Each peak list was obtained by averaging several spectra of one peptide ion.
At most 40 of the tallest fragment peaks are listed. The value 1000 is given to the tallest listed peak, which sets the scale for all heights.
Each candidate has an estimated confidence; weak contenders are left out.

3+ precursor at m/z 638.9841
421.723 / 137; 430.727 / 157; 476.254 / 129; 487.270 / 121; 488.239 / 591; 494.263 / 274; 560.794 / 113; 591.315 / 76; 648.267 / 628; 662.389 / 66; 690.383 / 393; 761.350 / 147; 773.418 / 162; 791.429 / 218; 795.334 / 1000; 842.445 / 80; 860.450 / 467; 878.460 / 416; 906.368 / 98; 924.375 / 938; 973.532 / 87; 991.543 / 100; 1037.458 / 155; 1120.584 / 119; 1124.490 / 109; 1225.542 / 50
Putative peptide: VHLGSPVTSIEFC[Carbamidomethyl]PSER, very strong
Modified residues: carbamidomethylation on C13 | Elemental formula: C83H131N23O27S | Cleavages seen: 9 of 16 | Order not fixed by the main ion series: V1-S5, P14-R17
Annotated peaks: 430.73 (b9-H2O++); 476.25 (b5-H2O); 487.27 (b10-H2O++); 488.24 (y4); 494.26 (b5); 560.79 (b11++); 591.32 (b6); 648.27 (y5); 662.39 (a7); 690.38 (b7); 773.42 (b8-H2O); 791.43 (b8); 795.33 (y6); 860.45 (b9-H2O); 878.46 (b9); 906.37 (y7-H2O); 924.38 (y7); 973.53 (b10-H2O); 991.54 (b10); 1037.46 (y8); 1120.58 (b11); 1124.49 (y9); 1225.54 (y10)

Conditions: Sample: Zea mays. Acquired with CID fragmentation.